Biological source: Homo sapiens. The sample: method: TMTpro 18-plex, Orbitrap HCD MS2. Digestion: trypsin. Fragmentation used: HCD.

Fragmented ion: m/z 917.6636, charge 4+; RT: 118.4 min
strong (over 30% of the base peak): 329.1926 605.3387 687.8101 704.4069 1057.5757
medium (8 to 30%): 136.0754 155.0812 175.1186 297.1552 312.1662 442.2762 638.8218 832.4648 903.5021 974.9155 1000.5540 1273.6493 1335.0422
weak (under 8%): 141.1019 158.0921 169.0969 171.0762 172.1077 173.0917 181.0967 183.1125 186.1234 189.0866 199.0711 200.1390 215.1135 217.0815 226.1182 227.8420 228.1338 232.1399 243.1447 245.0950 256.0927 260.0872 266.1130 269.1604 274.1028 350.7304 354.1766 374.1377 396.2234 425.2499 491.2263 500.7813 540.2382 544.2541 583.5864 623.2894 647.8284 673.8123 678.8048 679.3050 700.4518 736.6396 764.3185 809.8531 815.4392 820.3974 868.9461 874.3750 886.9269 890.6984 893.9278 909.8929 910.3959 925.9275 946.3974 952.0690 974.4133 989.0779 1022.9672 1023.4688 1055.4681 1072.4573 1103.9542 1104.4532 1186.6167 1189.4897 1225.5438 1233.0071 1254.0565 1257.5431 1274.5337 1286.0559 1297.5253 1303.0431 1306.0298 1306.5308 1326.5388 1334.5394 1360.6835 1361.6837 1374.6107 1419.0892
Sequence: [+304.2071]-RRT[+79.9663]C[+57.0215]ETGEPM[+15.9949]EAESGDTSSEGPAQVYLPGR
Est. probability: 95%
Modified residues: a TMTpro tag on the N-terminus, phosphorylation on T3, carbamidomethylation on C4 and oxidation on M10
Molecular formula: C140[13C]7H237N42[15N]2O59PS2
Matched intensity: 82%
Cleavages seen: 22 of 29
Source protein: Glutamate-rich WD repeat-containing protein 1 (GRWD1, Q9BQ67)
Location: 8-37
Observed mass: 3666.625 Da
Matched peaks: y3 (329.1926); y5 (605.3387); b8 2+ (687.8101); y6 (704.4069); y10 (1057.5757); y4 (442.2762); y9 (1000.5540); y3-NH3 (312.1662); y1 (175.1186); int PAQ (297.1552); y7 (832.4648); int GP (155.0812); imm(Y) (136.0754); b21 2+ isotope (1335.0422); b8-H3PO4 2+ (638.8218); y8 (903.5021); y12 (1273.6493); b13 2+ isotope (974.9155); int GPAQ (354.1766); b3-H3PO4 (700.4518); b20 2+ isotope (1306.5308); y11 (1186.6167); b11 2+ (874.3750); int EPM[+15.9949] (374.1377); int PA-CO (141.1019); b16 2+ isotope (1104.4532); b8 (1374.6107); int PA (169.0969); int GPA (226.1182); int ESG (274.1028); b12 2+ isotope (910.3959); int ES (217.0815); b9 3+ (491.2263); y13 isotope (1361.6837); int TS-H2O (171.0762); b10 2+ (809.8531); y9 2+ (500.7813); b13 2+ (974.4133); y1-NH3 (158.0921); int PM[+15.9949] (245.0950); y13 (1360.6835); b12 2+ (909.8929); b21 2+ (1334.5394); int ES-H2O (199.0711); y7-NH3 (815.4392); b16 2+ (1103.9542); y2 (232.1399); y4-NH3 (425.2499); int QV-CO (200.1390); b5 2+ (544.2541); b3-H3PO4 2+ (350.7304); b7 2+ (623.2894); int QV (228.1338); b18-NH3 2+ (1189.4897); b20 2+ (1306.0298); b20-NH3 2+ (1297.5253); b8-H2O 2+ isotope (679.3050); b8-H2O 2+ (678.8048); int SGD (260.0872); int TS (189.0866); int PAQV (396.2234); y2-NH3 (215.1135); int ESG-H2O (256.0927); b10 3+ (540.2382); b19-NH3 2+ (1233.0071)